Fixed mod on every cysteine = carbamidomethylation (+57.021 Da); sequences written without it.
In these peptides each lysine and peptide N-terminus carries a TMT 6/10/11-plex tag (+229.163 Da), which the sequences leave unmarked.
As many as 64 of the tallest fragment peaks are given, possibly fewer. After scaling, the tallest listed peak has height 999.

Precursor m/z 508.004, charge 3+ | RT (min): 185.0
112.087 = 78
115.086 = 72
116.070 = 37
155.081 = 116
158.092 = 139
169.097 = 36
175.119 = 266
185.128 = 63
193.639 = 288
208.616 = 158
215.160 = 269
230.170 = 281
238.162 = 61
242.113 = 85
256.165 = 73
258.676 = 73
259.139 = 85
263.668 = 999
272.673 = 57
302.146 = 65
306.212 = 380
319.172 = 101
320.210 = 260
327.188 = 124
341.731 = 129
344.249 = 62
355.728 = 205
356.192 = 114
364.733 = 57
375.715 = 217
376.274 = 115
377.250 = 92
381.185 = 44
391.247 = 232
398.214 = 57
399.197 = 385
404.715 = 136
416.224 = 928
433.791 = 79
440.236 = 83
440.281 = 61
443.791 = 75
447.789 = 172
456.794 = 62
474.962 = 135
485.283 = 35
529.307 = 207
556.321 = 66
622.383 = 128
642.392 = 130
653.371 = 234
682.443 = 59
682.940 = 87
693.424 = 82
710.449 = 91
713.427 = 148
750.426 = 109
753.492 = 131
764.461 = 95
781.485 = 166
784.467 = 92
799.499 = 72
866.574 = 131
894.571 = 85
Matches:
* ALKDFIK	fairly confident
Mods: only the fixed ones
Formula: C64[13C]12H127N12[15N]3O16
Monoisotopic mass: 1520.9899 Da
Share of listed intensity explained: 5%
From protein: Serine hydroxymethyltransferase (CHLRE_06g293950v5, A0A2K3DQH9)
Protein positions: 447-453
Species: Chlamydomonas reinhardtii
Precursor neutral mass: 1520.990 Da
Order not shown by the fragments: A1-D4, F5-I6
Labelled peaks: 376.274 y1, 443.791 b4++, 230.170 tag ion

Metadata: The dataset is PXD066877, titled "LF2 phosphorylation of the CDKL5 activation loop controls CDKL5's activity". Sample source (organism): Chlamydomonas reinhardtii. Conditions of this sample: method: TMT 6-plex, Q Exactive Plus. Proteins were cut into peptides with trypsin. The data were collected using HCD fragmentation.